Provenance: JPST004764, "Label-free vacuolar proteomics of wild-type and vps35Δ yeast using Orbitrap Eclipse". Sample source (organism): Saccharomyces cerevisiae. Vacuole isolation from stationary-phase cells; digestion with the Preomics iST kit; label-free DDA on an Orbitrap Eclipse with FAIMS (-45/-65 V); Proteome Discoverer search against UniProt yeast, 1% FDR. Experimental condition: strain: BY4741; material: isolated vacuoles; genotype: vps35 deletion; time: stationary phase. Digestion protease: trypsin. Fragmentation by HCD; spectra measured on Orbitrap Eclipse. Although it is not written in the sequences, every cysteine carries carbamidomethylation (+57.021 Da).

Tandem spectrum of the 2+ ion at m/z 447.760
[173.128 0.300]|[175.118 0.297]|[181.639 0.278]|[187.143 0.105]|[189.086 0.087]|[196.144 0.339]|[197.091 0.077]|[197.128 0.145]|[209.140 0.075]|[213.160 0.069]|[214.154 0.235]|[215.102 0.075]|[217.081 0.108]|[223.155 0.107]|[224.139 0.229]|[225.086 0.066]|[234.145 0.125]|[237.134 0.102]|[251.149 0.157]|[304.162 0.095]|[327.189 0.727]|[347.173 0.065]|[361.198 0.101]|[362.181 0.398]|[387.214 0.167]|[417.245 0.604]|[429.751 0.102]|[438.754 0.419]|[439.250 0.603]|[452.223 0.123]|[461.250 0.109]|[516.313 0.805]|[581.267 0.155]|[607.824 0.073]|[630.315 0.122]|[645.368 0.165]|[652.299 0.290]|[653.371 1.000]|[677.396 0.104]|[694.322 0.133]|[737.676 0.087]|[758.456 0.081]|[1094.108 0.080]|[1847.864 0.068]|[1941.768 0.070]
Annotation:
- y1 +R, 175.118
- y2 +E, 304.162
- y3 +L, 417.245
- y4 +V, 516.313
- y5 +H, 653.371
- y5²⁺, 327.189
- b2-H2O, 224.139
- b3-H2O, 361.198
- b3-NH3, 362.181
- b4-NH3, 461.250
- a2, 214.154
- p-H2O²⁺, 438.754
- p-NH3²⁺, 439.250
- internal HV-CO, 209.140
- internal VL, 213.160
- internal LH-CO, 223.155
- internal HV, 237.134
- internal LH, 251.149
Candidate: QLHVLER (prob. 99%)
Molecular formula: C39H67N13O11
Monoisotopic mass: 893.5083 Da
Bond coverage: 5 of 6
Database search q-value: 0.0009
Source protein: Protein ERP3 (ERP3, Q12403)
Neutral mass: 893.505 Da